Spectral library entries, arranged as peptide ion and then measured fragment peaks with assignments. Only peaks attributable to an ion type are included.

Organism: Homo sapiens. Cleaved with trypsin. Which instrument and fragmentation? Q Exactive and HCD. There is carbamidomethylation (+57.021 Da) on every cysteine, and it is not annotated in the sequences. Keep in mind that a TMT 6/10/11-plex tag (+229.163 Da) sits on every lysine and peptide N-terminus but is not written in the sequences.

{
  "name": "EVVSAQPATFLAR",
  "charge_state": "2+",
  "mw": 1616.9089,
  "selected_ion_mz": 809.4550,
  "peakList": [[230.170, 100, "tag ion"], [359.212, 62, "b1"], [843.477, 51, "b6"], [458.281, 40, "b2"], [1061.574, 30, "y10"], [1259.709, 29, "y12"], [1160.642, 28, "y11"], [557.350, 28, "b3"], [175.119, 24, "y1"], [331.218, 24, "a1"], [775.446, 22, "y7"], [644.380, 21, "b4"], [715.415, 18, "b5"], [430.286, 17, "a2"], [252.134, 16, "internal-PAT-H2O"], [270.145, 11, "internal-PAT"], [974.544, 11, "y9"], [626.370, 8, "b4-H2O"], [120.081, 7, "immonium F"], [815.484, 7, "a6"], [758.422, 7, "y7-NH3"], [417.212, 6, "internal-PATF"], [158.092, 6, "y1-NH3"], [697.405, 6, "b5-H2O"], [903.502, 6, "y8"]]
}
Posterior probability: 90%